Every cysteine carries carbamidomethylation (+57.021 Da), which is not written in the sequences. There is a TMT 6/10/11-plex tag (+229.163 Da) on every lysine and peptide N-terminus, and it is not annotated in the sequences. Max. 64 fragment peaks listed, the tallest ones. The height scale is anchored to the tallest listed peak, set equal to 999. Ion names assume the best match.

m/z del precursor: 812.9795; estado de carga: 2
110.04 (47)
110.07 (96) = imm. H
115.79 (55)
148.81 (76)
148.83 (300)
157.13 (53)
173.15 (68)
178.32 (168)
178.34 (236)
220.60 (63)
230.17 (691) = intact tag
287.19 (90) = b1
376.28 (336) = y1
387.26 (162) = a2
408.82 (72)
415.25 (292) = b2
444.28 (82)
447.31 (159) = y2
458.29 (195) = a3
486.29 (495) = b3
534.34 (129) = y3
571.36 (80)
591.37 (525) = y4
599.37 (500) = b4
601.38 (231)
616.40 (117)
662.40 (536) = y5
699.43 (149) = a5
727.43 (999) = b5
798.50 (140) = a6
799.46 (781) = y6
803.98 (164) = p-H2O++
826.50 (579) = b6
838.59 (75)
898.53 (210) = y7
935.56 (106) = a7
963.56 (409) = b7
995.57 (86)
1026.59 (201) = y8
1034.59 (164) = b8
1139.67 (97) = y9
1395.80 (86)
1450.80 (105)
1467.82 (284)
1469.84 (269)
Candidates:
- GQALQVHAGSAK: 99%
Calculated mass: 1623.9462 Da
Precursor error: -1.1 ppm
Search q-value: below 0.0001
Protein: Peroxisomal 2,4-dienoyl-CoA reductase [(3E)-enoyl-CoA-producing] (DECR2, Q9NUI1)
Taxon: Homo sapiens

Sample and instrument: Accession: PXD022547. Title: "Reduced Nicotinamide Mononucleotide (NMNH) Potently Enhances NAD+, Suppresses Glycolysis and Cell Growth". Biological source: Homo sapiens. Recorded for this sample: material: cultured cells. Digestion enzyme: trypsin. Instrument: Orbitrap Fusion Lumos (fragmentation by HCD).